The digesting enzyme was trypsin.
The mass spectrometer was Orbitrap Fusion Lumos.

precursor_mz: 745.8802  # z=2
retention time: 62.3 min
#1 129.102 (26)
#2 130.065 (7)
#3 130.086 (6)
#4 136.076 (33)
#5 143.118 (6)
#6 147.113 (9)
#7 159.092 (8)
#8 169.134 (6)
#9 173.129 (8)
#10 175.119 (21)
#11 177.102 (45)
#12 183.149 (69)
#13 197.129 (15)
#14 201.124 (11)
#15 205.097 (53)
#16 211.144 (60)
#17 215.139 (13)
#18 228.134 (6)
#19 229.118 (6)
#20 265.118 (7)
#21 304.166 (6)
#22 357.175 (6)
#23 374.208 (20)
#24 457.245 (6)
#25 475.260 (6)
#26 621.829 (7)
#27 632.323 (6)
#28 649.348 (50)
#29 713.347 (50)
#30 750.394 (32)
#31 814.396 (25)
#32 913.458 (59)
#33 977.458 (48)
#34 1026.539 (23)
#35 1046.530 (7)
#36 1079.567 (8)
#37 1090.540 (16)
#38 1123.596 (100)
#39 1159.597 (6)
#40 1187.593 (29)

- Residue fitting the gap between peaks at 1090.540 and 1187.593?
  The spacing of 97.053 matches proline (P), whose residue mass is 97.053.

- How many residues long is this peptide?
  12 residues long.

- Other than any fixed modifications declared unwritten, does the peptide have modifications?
  Reportable modification: yes; oxidation on M11.

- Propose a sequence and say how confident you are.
  GFVPLYTPFFM(ox)R
Match confidence: 0.99

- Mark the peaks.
  y1 +R = 175.119; y5 = 713.347; y6 +T = 814.396; y7 +Y = 977.458; y8 +L = 1090.540; y9 +P = 1187.593; b2 +GF = 205.097; b3 +V = 304.166; y5-CH4SO = 649.348; y6-CH4SO = 750.394; y7-CH4SO = 913.458; y8-CH4SO = 1026.539; y9-CH4SO = 1123.596; a2 = 177.102; PLY internal = 374.208; imm Y = 136.076

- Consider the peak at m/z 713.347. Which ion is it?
  Peak at m/z 713.347, assigned y5: the last 5 residues (PFFMR), charge 1+.